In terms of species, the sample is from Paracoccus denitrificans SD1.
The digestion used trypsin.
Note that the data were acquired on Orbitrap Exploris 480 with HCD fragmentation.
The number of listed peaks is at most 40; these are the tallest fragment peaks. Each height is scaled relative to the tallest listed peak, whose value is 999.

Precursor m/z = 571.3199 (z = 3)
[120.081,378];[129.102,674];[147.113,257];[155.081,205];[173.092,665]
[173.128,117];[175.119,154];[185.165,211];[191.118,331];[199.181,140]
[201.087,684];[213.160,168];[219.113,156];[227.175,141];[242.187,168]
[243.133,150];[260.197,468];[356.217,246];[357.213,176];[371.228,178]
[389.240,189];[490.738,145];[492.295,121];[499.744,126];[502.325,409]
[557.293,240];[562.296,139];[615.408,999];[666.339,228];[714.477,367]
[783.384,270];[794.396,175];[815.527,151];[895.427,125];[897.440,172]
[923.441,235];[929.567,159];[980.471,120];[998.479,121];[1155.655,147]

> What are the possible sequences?
AEIKDPENTVIIELK - confident, 99%

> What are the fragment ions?
129.10 y1-H2O; 147.11 y1; 173.09 a2; 185.17 internal VI-CO; 199.18 internal II-CO; 201.09 b2; 213.16 internal VI; 227.18 internal II; 242.19 y2-H2O; 243.13 internal EI; 260.20 y2; 356.22 internal IIE; 357.21 internal IKD; 371.23 y3-H2O; 389.24 y3; 490.74 b9-H2O^2+; 499.74 b9^2+; 502.33 y4; 557.29 b5; 615.41 y5; 714.48 y6; 783.38 b7; 815.53 y7; 897.44 b8; 929.57 y8; 980.47 b9-H2O; 998.48 b9; 1155.66 y10

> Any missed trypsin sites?
1: after K4.

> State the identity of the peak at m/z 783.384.
m/z 783.384: b7, the first 7 residues (AEIKDPE), charge 1+.